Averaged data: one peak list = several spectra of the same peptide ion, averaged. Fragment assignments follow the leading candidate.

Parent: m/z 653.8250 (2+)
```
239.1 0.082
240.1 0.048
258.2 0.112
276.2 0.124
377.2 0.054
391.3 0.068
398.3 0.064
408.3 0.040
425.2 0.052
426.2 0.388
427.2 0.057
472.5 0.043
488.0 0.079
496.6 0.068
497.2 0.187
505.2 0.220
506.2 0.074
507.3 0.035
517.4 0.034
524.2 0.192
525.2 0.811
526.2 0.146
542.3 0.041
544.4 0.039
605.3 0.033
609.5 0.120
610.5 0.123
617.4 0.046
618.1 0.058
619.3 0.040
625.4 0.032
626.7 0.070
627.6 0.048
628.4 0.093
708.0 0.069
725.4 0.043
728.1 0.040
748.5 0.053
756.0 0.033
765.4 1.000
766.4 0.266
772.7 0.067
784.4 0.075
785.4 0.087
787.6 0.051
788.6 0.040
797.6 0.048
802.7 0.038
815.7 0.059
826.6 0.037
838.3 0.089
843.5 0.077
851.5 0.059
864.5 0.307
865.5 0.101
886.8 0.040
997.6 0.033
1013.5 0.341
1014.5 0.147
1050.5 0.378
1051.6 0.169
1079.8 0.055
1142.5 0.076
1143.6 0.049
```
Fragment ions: 276.2 y_2, 391.3 y_3, 505.2 y_4, 765.4 y_6, 864.5 y_7, 1050.5 y_8, 542.3 b_4, 258.2 y_2-H2O, 239.1 b_2-H2O, 425.2 b_3-H2O, 426.2 b_3-NH3, 524.2 b_4-H2O, 525.2 b_4-NH3, 784.4 b_6-H2O, 785.4 b_6-NH3, 1013.5 b_8-H2O, 1142.5 b_9-H2O, 427.2 b_3-NH3 iso1, 506.2 y_4 iso1, 526.2 b_4-NH3 iso1, 766.4 y_6 iso1, 865.5 y_7 iso1, 1051.6 y_8 iso1
Rank 1: QQWVLFNDEK - 99%
Modified residues: none
Formula: C60H87N15O18
Bonds covered: 6 of 9
Protein: Ubiquitin carboxyl-terminal hydrolase 14 (ubp14, Q11119)
Location: 743-752
Organism: Schizosaccharomyces pombe
Order not shown by the fragments: L5-F6, E9-K10

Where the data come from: This one is from Schizosaccharomyces pombe. Dissociation method: CID. Fragment tolerance: 0.5 m/z.